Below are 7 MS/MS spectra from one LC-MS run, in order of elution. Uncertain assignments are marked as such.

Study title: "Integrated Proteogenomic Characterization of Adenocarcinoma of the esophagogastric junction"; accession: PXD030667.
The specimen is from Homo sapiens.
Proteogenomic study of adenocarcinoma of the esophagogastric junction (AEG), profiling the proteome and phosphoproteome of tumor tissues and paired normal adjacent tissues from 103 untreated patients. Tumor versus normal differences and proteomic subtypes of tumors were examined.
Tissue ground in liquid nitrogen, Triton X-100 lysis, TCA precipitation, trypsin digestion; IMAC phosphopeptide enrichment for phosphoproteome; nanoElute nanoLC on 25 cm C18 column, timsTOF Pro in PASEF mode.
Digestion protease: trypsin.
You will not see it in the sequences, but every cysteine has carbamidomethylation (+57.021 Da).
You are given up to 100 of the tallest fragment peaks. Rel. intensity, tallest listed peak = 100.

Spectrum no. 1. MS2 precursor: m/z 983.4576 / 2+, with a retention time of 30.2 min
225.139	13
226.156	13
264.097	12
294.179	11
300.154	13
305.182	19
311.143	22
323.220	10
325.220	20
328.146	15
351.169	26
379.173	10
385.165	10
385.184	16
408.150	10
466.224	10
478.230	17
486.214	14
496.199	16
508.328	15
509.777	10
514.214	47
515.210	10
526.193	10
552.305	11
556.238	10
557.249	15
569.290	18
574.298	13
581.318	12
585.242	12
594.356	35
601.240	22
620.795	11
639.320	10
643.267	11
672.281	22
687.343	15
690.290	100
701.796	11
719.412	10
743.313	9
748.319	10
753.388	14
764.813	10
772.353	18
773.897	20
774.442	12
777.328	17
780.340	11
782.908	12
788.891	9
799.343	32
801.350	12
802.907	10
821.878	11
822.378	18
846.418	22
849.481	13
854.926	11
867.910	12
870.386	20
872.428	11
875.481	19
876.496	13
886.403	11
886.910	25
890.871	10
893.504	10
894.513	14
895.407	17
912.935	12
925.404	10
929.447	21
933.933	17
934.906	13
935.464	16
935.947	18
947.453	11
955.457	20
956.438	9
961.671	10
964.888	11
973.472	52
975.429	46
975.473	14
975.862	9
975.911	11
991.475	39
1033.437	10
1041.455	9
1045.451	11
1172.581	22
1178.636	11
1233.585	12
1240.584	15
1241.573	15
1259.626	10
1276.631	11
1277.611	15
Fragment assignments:
690.290 → y7
777.328 → y8 +S
975.429 → y10 +PT
226.156 → b2 +KP
325.220 → b3 +V
991.475 → b9
1276.631 → b12 +PTS
687.343 → b13^2 +P
895.407 → b17^2
672.281 → y7-18
594.356 → b6-98
772.353 → b7-17
872.428 → b8-18
893.504 → b9-98
973.472 → b9-18
1172.581 → b11-17
1178.636 → b12-98
753.388 → b15-98^2
821.878 → b16-18^2
822.378 → b16-17^2
846.418 → b17-98^2
886.403 → b17-18^2
886.910 → b17-17^2
300.154 → int. PTT
514.214 → int. PTEGE
Ranked matches:
* KPVTVS(+79.97)PTTPTSPTEGEAS: good
* KPVT(+79.97)VSPTTPTSPTEGEAS: speculative
Localization is not certain.
Cleavages seen: 7 of 18
Neutral mass: 1964.901 Da

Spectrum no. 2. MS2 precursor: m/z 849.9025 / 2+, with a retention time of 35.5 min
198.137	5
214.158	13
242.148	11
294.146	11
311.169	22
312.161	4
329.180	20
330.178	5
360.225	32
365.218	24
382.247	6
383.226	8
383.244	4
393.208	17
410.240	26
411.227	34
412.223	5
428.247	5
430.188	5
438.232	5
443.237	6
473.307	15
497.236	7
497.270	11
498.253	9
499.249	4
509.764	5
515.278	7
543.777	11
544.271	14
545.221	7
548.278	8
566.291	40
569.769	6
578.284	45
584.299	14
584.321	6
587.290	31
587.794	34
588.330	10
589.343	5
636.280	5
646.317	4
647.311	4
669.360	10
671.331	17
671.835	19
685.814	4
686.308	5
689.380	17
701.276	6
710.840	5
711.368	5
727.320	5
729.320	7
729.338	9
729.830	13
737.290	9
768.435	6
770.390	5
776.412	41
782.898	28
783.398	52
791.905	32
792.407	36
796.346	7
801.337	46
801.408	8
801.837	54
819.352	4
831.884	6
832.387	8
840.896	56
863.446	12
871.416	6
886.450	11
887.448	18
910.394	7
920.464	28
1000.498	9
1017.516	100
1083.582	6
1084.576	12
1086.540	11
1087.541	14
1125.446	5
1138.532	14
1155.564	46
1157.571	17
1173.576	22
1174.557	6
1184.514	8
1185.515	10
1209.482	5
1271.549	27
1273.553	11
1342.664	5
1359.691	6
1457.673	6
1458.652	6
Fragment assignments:
360.225 → y3 +NVK
473.307 → y4 +I
588.330 → y5 +D
689.380 → y6 +T
776.412 → y7 +S
863.446 → y8 +S
920.464 → y9 +G
1017.516 → y10 +P
1184.514 → y11 +S(+79.97)
1271.549 → y12 +S
636.280 → y12^2
685.814 → y13^2 +V
1457.673 → y14 +S
729.338 → y14^2
242.148 → b2 +QI
329.180 → b3 +S
428.247 → b4 +V
515.278 → b5 +S
1000.498 → y10-17
1086.540 → y11-98
543.777 → y11-98^2
1173.576 → y12-98
587.290 → y12-98^2
1359.691 → y14-98
311.169 → b3-18
312.161 → b3-17
410.240 → b4-18
411.227 → b4-17
497.270 → b5-18
498.253 → b5-17
584.299 → b6-98
1209.482 → b12-17
214.158 → a2
840.896 → parent-18^2
545.221 → int. PGSSTD
587.794 → y12-98^2 isotope
1087.541 → y11-98 isotope
1185.515 → y11 isotope
Ranked matches:
* QISVSS(+79.97)PGSSTDINVK: firm
Cleavages seen: 12 of 15
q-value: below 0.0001
Neutral mass: 1697.790 Da

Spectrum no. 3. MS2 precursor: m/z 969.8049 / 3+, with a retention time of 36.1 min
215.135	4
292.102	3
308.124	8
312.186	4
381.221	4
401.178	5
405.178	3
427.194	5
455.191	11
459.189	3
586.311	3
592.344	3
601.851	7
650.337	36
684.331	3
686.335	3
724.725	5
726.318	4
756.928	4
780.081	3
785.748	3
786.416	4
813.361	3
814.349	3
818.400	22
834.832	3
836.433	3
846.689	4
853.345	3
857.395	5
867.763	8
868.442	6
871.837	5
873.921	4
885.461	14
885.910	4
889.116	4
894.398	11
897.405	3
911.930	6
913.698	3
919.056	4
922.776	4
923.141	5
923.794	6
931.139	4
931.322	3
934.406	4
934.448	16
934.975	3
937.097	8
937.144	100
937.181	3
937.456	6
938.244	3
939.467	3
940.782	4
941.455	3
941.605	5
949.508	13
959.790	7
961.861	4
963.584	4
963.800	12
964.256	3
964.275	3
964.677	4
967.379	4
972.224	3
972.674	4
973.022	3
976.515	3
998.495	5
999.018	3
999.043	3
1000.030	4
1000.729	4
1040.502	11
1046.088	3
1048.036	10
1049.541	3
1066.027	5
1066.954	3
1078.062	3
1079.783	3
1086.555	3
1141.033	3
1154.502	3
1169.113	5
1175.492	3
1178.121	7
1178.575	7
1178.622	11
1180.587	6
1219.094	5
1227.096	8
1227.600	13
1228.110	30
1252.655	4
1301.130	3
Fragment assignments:
1086.555 → y9
650.337 → y11^2 +GR
885.910 → y15^2
934.448 → y16^2 +P
998.495 → y17^2 +K
1048.036 → y18^2 +V
1178.575 → y21^2 +SSS
1227.096 → y22^2 +P
308.124 → b3 +SGY
455.191 → b4 +F
726.318 → b7 +PSS
1040.502 → b10 +SVK
756.928 → y14-98^2
885.461 → y16-98^2
949.508 → y17-98^2
999.043 → y18-98^2
1178.121 → y22-98^2
894.398 → b9-18
427.194 → a4
937.144 → parent-98^3
963.800 → parent-18^3
1178.622 → y22-98^2 isotope
1227.600 → y22^2 isotope
1228.110 → y22^2 2nd isotope
Ranked matches:
* SGYFPSSSVKPCPVDGRPPISRPPS(+79.97)R: tentative
* SGYFPSSSVKPCPVDGRPPIS(+79.97)RPPSR: speculative
Localization is not certain.
Neutral mass: 2906.393 Da

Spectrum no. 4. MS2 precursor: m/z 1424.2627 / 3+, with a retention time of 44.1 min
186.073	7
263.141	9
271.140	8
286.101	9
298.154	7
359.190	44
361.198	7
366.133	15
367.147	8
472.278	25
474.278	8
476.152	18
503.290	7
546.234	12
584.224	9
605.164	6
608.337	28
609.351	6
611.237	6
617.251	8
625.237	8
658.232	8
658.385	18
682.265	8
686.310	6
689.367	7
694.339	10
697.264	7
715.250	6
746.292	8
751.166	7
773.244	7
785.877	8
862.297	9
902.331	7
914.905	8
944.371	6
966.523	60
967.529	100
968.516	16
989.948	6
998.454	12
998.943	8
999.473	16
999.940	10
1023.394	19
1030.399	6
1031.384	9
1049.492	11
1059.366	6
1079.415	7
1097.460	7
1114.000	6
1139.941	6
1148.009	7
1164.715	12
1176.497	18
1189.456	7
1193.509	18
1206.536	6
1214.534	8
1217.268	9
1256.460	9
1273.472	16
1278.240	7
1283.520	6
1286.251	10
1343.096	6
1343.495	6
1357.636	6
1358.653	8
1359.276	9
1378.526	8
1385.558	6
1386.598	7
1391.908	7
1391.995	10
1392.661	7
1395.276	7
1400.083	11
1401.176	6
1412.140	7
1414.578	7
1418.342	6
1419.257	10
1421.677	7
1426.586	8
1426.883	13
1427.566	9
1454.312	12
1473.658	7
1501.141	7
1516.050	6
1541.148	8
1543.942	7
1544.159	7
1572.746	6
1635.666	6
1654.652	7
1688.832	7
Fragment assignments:
359.190 → y3 +PDK
472.278 → y4 +L
658.385 → y6 +SV
966.523 → y9 +PPN
998.454 → y19^2
1214.534 → y23^2
1343.096 → y25^2 +QE
1386.598 → y26^2 +S
546.234 → b5
1273.472 → b12
989.948 → y19-17^2
1148.009 → y22-18^2
608.337 → int. PPNSVL
Ranked matches:
* APT(+79.97)PVSASSEVS(+79.97)PESQEDSETPAEEDSGSEQPPNSVLPDK: speculative
* APT(+79.97)PVSASS(+79.97)EVSPESQEDSETPAEEDSGSEQPPNSVLPDK: speculative
* APT(+79.97)PVSAS(+79.97)SEVSPESQEDSETPAEEDSGSEQPPNSVLPDK: speculative
* APTPVSASS(+79.97)EVS(+79.97)PESQEDSETPAEEDSGSEQPPNSVLPDK: speculative
Localization is not certain.
Neutral mass: 4269.766 Da

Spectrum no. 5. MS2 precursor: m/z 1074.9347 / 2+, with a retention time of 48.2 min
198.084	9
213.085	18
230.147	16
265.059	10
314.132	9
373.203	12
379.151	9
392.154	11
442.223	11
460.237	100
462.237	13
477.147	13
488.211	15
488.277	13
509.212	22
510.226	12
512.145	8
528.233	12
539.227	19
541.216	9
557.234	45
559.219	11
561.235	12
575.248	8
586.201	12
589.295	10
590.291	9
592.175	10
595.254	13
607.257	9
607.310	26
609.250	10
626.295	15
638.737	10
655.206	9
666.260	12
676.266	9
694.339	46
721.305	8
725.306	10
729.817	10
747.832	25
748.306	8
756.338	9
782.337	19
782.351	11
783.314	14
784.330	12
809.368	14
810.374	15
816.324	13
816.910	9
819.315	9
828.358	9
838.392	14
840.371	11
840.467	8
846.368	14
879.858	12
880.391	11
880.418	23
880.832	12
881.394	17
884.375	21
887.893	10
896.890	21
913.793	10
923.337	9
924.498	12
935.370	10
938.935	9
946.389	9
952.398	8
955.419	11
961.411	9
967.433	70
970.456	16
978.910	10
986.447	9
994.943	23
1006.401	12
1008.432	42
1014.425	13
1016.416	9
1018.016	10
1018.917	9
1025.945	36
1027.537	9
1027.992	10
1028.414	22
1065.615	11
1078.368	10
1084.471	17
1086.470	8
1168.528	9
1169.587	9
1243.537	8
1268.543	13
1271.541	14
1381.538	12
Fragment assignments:
460.237 → y4
607.310 → y5 +F
694.339 → y6 +S
809.368 → y7 +D
880.391 → y8 +A
967.433 → y9 +S
1268.543 → y12 +TEA
747.832 → y14^2 +PE
488.211 → b4
655.206 → b5 +S(+79.97)
230.147 → y2-18
442.223 → y4-18
589.295 → y5-18
590.291 → y5-17
575.248 → y11-18^2
782.351 → y15-98^2
846.368 → y16-98^2
896.890 → y17-98^2
557.234 → b5-98
884.375 → b8-98
1084.471 → b10-98
1025.945 → parent-98^2
314.132 → int. PDT
Ranked matches:
* (-17.03)-QFTQS(+79.97)PETEASADSFPDTK: firm
Cleavages seen: 9 of 18
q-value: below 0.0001
Neutral mass: 2147.855 Da

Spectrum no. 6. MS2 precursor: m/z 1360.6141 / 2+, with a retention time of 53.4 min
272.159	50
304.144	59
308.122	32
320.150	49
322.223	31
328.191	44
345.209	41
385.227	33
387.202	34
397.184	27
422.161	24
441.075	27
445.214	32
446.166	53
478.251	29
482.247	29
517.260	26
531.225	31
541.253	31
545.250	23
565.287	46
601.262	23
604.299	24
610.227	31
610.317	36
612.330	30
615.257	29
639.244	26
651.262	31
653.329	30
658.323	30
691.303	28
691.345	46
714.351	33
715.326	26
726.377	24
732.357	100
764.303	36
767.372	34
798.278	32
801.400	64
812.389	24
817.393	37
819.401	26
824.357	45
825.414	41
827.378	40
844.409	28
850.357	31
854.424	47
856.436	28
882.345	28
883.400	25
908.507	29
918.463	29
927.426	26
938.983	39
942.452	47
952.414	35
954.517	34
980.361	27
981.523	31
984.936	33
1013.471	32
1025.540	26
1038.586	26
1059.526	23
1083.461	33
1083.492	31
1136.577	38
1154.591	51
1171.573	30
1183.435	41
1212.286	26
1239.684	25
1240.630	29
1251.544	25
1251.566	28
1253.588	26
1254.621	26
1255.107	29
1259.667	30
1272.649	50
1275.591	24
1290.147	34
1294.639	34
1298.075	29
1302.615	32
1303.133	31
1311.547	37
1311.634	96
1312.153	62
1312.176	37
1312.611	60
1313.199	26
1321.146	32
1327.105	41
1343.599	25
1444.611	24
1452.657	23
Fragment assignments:
732.357 → y7
819.401 → y8 +S
824.357 → b7
952.414 → b8 +Q
714.351 → y7-18
715.326 → y7-17
801.400 → y8-18
1154.591 → y12-17
1240.630 → y13-98
612.330 → b6-98
726.377 → b7-98
854.424 → b8-98
1171.573 → b11-98
1251.544 → b11-18
850.357 → b15-18^2
1311.634 → parent-98^2
Ranked matches:
* KS(+79.97)SVDLNQVSMLS(+79.97)PAALSPASSSQR: speculative
* KSS(+79.97)VDLNQVSMLS(+79.97)PAALSPASSSQR: speculative
* KS(+79.97)SVDLNQVSMLSPAALS(+79.97)PASSSQR: speculative
* KSS(+79.97)VDLNQVSMLSPAALS(+79.97)PASSSQR: speculative
Localization is not certain.
Neutral mass: 2719.214 Da

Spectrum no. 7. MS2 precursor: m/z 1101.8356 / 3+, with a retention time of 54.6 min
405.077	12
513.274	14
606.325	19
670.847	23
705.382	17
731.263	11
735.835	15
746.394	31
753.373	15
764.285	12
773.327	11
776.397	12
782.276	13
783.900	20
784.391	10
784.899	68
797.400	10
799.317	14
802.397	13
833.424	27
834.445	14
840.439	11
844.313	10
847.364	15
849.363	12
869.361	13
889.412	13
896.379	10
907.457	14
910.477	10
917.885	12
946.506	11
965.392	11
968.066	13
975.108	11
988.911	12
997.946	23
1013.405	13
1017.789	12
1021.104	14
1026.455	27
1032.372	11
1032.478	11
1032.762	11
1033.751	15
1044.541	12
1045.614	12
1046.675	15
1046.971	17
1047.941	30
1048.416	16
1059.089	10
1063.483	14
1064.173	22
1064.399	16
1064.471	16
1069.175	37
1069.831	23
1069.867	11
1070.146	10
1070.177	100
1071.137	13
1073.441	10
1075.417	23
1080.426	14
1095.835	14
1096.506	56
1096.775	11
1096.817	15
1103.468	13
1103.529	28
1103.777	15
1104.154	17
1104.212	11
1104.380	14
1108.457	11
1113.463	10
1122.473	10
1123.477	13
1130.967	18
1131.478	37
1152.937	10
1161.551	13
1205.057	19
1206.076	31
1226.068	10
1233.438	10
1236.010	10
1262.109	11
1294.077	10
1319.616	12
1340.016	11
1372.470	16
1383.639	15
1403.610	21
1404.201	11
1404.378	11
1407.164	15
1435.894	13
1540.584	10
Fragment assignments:
746.394 → y6
833.424 → y7 +S
946.506 → y8 +L
606.325 → y11^2 +PAP
670.847 → y12^2 +E
783.900 → y14^2 +PE
840.439 → y15^2 +L
1161.551 → y21^2
1205.057 → y22^2 +S
1383.639 → y25^2 +EDL
869.361 → b16^2
917.885 → b17^2 +P
1130.967 → b21^2
513.274 → y9-18^2
764.285 → b7-18
797.400 → b8-98
997.946 → b19-98^2
1407.164 → b27-98^2
1069.175 → parent-98^3
1095.835 → parent-18^3
1131.478 → b21^2 isotope
Ranked matches:
* LLGSS(+79.97)EDLSSDSESHLPEEPAPLSPQQAFR: tentative
* LLGS(+79.97)SEDLSSDSESHLPEEPAPLSPQQAFR: tentative
Localization is not certain.
Neutral mass: 3302.485 Da